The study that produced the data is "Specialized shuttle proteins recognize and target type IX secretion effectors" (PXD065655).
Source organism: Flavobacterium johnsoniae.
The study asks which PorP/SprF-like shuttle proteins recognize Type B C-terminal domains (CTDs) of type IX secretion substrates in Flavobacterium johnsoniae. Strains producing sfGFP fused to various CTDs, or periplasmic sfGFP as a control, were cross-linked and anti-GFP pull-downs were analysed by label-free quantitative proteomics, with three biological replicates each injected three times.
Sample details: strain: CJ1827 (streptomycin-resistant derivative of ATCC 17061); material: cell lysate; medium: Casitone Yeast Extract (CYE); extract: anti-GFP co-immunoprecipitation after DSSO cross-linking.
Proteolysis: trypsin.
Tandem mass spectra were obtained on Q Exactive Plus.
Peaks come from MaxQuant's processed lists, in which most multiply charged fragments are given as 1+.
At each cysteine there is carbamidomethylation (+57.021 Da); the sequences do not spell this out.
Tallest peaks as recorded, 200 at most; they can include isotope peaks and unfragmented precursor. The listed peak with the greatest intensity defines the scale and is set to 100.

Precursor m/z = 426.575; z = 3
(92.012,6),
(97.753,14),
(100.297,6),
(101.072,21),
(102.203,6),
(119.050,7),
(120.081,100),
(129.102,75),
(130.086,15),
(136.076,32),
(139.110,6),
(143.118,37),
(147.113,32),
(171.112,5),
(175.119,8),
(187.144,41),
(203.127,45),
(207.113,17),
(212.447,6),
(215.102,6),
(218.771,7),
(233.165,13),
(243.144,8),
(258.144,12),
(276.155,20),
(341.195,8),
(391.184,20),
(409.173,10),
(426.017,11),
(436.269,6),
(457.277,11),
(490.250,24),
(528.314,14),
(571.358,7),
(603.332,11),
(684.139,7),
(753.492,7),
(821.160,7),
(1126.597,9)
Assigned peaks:
  147.113 y1 +K
  276.155 y2 +E
  391.184 y3 +D
  490.250 y4 +V
  603.332 y5 +L
  243.144 b2 +KN
  457.277 b4 +TI
  528.314 b5 +A
  129.102 y1-H2O
  130.086 y1-NH3
  258.144 y2-H2O
  120.081 immonium F
Top hit: KNTIAFLVDEK
Assignment confidence: 99%
Competing matches: none
Elemental formula: C58H96N14O18
Monoisotopic mass: 1276.7027 Da
Backbone bonds with an ion: 8 of 10
Measured neutral mass: 1276.703 Da